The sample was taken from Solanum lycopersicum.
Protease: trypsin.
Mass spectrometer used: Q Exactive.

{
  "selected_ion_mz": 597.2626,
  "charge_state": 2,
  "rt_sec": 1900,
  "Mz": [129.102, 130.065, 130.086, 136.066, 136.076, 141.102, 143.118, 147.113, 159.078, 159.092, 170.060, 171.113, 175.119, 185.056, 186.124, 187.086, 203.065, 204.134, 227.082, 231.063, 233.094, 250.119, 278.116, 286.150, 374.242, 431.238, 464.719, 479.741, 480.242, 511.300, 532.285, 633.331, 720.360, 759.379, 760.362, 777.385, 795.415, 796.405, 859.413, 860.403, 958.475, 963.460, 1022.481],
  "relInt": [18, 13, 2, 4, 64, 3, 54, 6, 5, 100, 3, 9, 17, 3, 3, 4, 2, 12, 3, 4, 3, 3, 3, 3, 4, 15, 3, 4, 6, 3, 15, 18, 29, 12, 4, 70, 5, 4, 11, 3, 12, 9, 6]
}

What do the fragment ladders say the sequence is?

With a charge of 2+, the precursor at m/z 597.2626 amounts to 1192.511 Da as a neutral molecule.

Beginning at water plus a proton (19.018), read the y ions from the C-terminus:
y1 175.119: +156.101 = R
y? 431.238: +256.119 = maybe Q + Q
y? 532.285: +101.047 = T
y? 633.331: +101.046 = T
y? 720.360: +87.029 = S
y? 777.385: +57.025 = G
y? 963.460: +186.075 = W
The gap from the last y ion to the whole peptide (MH+) is 230.06, which corresponds to maybe D + D

So far the sequence reads (230.06 Da)WGSTT(256.119 Da)R, with masses in place of the unread parts.

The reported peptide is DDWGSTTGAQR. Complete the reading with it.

230.06: DD, 230.054 by calculation
256.119: GAQ, 256.117 by calculation
The peptide's calculated mass is 1192.511 Da.

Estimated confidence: very strong
Peak labels:
ion	m/z
internal TG	159.078
immonium W	159.092
y1	175.119
a2	203.065
b2	231.063
y2-NH3	286.150
y4	431.238
y5	532.285
y6	633.331
y7	720.360
y8-H2O	759.379
y8-NH3	760.362
y8	777.385
y9	963.460